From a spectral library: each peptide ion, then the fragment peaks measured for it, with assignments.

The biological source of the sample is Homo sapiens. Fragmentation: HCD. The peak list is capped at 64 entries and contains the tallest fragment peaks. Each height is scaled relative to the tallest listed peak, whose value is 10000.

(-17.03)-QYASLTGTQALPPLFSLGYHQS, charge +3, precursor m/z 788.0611
```
211.145 -> 392 = internal LP
215.139 -> 427 = internal LT
216.098 -> 662 = y2-H2O
217.082 -> 400 = y2-NH3
234.108 -> 726 = y2
247.108 -> 765 = a2
266.124 -> 410 = internal HQ
275.102 -> 620 = b2
308.196 -> 748 = internal LPP
318.145 -> 491 = a3
346.140 -> 1581 = b3
358.176 -> 927
359.206 -> 743
370.172 -> 373
371.166 -> 1394 = y3
405.175 -> 774 = a4
415.160 -> 3708 = b4-H2O
433.172 -> 2367 = b4
441.209 -> 764
455.267 -> 679 = internal PPLF
459.219 -> 1028
471.256 -> 532
482.224 -> 579
500.251 -> 726
506.765 -> 711
515.279 -> 613
515.779 -> 620
524.289 -> 383
528.245 -> 1766 = b5-H2O
542.300 -> 519 = internal PPLFS
546.254 -> 913 = b5
554.293 -> 1219
570.797 -> 1669
574.791 -> 563 = y10++
581.289 -> 674
591.252 -> 1733 = y5
614.310 -> 630 = y11-H2O++
614.806 -> 1282 = y11-NH3++
623.316 -> 8364 = y11++
629.290 -> 902 = b6-H2O
641.322 -> 699
647.303 -> 1991 = b6
686.310 -> 731 = b7-H2O
704.334 -> 1107
791.366 -> 1346 = y7
805.370 -> 636 = b8
843.911 -> 516
847.472 -> 380
875.466 -> 1213
883.539 -> 808
893.452 -> 385
915.434 -> 849
938.438 -> 1669 = y8
986.452 -> 1221 = b10-H2O
996.624 -> 829
1004.467 -> 2759 = b10
1012.523 -> 1857
1051.517 -> 829 = y9
1099.550 -> 552 = b11-H2O
1140.583 -> 775
1148.572 -> 2715 = y10
1227.612 -> 537 = y11-H2O
1228.616 -> 602 = y11-H2O iso1
1245.626 -> 10000 = y11
```
How sure: secure, 99%

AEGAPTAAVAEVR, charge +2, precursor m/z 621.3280
```
86.097 -> 306
101.071 -> 220
102.056 -> 410 = imm E
129.103 -> 224
136.076 -> 247
147.113 -> 249
155.082 -> 240
171.113 -> 640 = internal AV
173.092 -> 1527 = a2
175.119 -> 670 = y1
181.098 -> 194 = internal PT-H2O
187.072 -> 101 = internal EG
187.108 -> 250
199.108 -> 863 = internal PT
200.104 -> 197
201.087 -> 2324 = b2
226.119 -> 537 = internal GAP
227.103 -> 533
240.099 -> 279 = b3-H2O
252.134 -> 391 = internal APT-H2O
258.109 -> 6597 = b3
270.145 -> 190 = internal APT
273.156 -> 199
274.188 -> 1056 = y2
283.141 -> 225
286.104 -> 482
297.155 -> 188
301.151 -> 1913 = a4
329.145 -> 1262 = b4
341.183 -> 520 = internal APTA
398.201 -> 159
403.232 -> 219 = y3
438.200 -> 176
448.255 -> 110 = y9-H2O++
455.227 -> 282
457.259 -> 2991 = y9++
462.235 -> 395
474.268 -> 851 = y4
573.337 -> 977 = y5
644.372 -> 1334 = y6
715.410 -> 1823 = y7
816.459 -> 1224 = y8
826.440 -> 385
895.502 -> 269 = y9-H2O
896.496 -> 331
913.511 -> 10000 = y9
1041.566 -> 1381 = y11
```
How sure: secure, 99%

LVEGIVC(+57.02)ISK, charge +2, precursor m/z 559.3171
```
101.071 -> 1731
102.055 -> 659 = imm E
110.071 -> 731
120.081 -> 2429
129.102 -> 1624 = y1-H2O
130.086 -> 676 = y1-NH3
136.075 -> 1125
143.117 -> 645 = internal GI-CO
147.113 -> 975 = y1
158.092 -> 406
169.061 -> 527 = internal EG-H2O
169.133 -> 318
171.112 -> 370 = internal GI
173.128 -> 309 = internal IS-CO
175.119 -> 822
183.112 -> 413 = internal IS-H2O
185.164 -> 10000 = a2
186.087 -> 731
187.071 -> 1531 = internal EG
187.144 -> 4189
197.128 -> 326
199.180 -> 338
201.122 -> 651 = internal IS
213.159 -> 2964 = b2
214.156 -> 357
215.138 -> 1047
216.134 -> 308 = y2-H2O
229.118 -> 579 = internal VE
234.144 -> 1522 = y2
243.133 -> 613
246.126 -> 398 = internal C(+57.02)I-CO
254.150 -> 810
260.106 -> 743 = internal VC(+57.02)
260.196 -> 348
272.195 -> 326
274.121 -> 392 = internal C(+57.02)I
282.144 -> 421 = internal EGI-H2O
282.179 -> 337
300.154 -> 1415 = internal EGI
347.229 -> 854 = y3
353.218 -> 350
361.153 -> 327 = internal C(+57.02)IS
369.176 -> 464
373.188 -> 374 = internal IVC(+57.02)
381.213 -> 453 = b4-H2O
399.223 -> 562 = b4
428.263 -> 311
430.210 -> 405 = internal GIVC(+57.02)
482.259 -> 417
488.253 -> 736
507.258 -> 2415 = y4
515.331 -> 686
531.258 -> 292
547.214 -> 368
606.329 -> 1566 = y5
619.296 -> 910
706.327 -> 2747
743.404 -> 887
744.394 -> 380
776.431 -> 1674 = y7
819.408 -> 1142
887.462 -> 628 = y8-H2O
905.473 -> 3699 = y8
1004.542 -> 438 = y9
```
How sure: secure, 99%

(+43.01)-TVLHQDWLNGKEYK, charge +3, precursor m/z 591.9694
```
129.102 -> 10000 = y1-H2O
130.065 -> 3557
130.086 -> 4072 = y1-NH3
132.079 -> 900
136.076 -> 5083 = imm Y
145.061 -> 1394 = b1
147.113 -> 4993 = y1
159.092 -> 6504 = imm W
166.061 -> 1027
173.129 -> 3206
175.119 -> 2969
179.081 -> 1063
185.165 -> 1714
186.123 -> 930
200.103 -> 923
201.123 -> 1506
215.137 -> 1390
223.155 -> 988
226.118 -> 4341 = b2-H2O
234.123 -> 935
243.134 -> 1133
244.130 -> 851 = b2
251.150 -> 3967
266.125 -> 1530
283.140 -> 1633
285.009 -> 1605
292.129 -> 1659
293.113 -> 793
299.061 -> 1130
310.176 -> 3347 = y2
335.134 -> 3015
355.070 -> 4177
381.151 -> 1904 = internal HQD
399.211 -> 818
411.199 -> 803
412.184 -> 811
421.207 -> 1785 = y3-H2O
429.209 -> 1737 = internal NGKE
439.215 -> 1431 = y3
441.766 -> 1465
448.220 -> 1967
494.238 -> 1010 = internal LHQD
494.274 -> 811 = b4
527.266 -> 1284
570.331 -> 922
575.315 -> 1024
583.313 -> 886
624.335 -> 2295 = y5
640.354 -> 4451
644.411 -> 865
662.320 -> 1938
680.316 -> 888
694.353 -> 1517
709.339 -> 1223 = y11++
721.349 -> 1404 = y6-NH3
726.345 -> 1752
737.356 -> 3206 = b6
738.374 -> 4534 = y6
739.412 -> 4023
745.471 -> 1542
851.461 -> 898 = y7
852.505 -> 3447
880.446 -> 946
923.441 -> 798 = b7
```
How sure: secure, 99%